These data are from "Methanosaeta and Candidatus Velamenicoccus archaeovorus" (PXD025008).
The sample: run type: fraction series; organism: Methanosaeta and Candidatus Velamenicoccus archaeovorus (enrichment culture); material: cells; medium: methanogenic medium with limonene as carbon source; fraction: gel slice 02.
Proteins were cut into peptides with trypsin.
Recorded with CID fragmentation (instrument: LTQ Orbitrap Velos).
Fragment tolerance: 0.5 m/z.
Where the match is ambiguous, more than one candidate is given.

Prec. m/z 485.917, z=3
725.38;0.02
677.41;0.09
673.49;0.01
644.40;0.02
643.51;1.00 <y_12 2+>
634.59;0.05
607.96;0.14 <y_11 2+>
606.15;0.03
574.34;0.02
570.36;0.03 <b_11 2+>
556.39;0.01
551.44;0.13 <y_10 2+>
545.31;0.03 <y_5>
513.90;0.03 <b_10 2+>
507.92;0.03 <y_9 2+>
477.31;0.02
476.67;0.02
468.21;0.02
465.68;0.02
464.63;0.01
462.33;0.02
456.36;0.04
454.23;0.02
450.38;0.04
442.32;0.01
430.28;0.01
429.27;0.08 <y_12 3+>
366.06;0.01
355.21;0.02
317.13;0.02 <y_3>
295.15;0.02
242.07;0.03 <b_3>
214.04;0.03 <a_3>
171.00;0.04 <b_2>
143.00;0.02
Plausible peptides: {"AVALSHM(+15.99)GQDLAAR": "99%"}
Modified residues: oxidation on M7
Calculated mass: 1454.7300 Da
Matched intensity: 74%
Bond coverage: 7 of 13
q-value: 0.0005
Precursor neutral mass: 1454.729 Da
Residues whose order the peaks leave open: A1-V2, H6-Q9, A12-R14